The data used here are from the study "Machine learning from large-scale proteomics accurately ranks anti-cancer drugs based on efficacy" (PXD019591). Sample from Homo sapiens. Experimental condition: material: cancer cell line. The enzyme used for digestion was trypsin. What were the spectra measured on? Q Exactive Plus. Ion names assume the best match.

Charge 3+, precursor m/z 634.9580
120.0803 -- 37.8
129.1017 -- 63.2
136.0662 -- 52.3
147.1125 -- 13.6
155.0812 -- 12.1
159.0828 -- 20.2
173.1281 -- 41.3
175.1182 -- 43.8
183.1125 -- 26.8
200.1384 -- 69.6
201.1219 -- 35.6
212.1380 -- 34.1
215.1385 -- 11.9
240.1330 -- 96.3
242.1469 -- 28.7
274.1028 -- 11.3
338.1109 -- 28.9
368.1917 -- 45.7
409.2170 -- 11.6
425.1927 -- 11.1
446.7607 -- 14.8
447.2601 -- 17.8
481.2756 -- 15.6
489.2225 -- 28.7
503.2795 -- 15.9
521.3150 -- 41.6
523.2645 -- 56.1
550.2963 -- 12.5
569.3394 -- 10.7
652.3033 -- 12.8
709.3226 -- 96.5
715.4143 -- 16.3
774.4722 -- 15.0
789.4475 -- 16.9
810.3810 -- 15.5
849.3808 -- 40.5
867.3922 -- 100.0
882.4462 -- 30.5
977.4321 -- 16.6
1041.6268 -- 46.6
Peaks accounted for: 120.0803 [immonium F], 173.1281 [internal LS-CO], 175.1182 [y1+], 183.1125 [internal LS-H2O], 201.1219 [internal LS], 240.1330 [b3-H3PO4+], 242.1469 [internal LQ], 338.1109 [b3+], 368.1917 [b4-H3PO4+], 409.2170 [y3+], 425.1927 [y8-H2O++], 481.2756 [b5-H3PO4+], 489.2225 [y9-H2O++], 523.2645 [y4+], 652.3033 [y5+], 709.3226 [y6+], 810.3810 [y7+], 849.3808 [y8-H2O+], 867.3922 [y8+], 977.4321 [y9-H2O+]
ID: S(ph)GLQLSLEQGTGENSFR (98%)
Mods: phosphorylation on S1
Error: +0.1 ppm
Share of listed intensity explained: 60%
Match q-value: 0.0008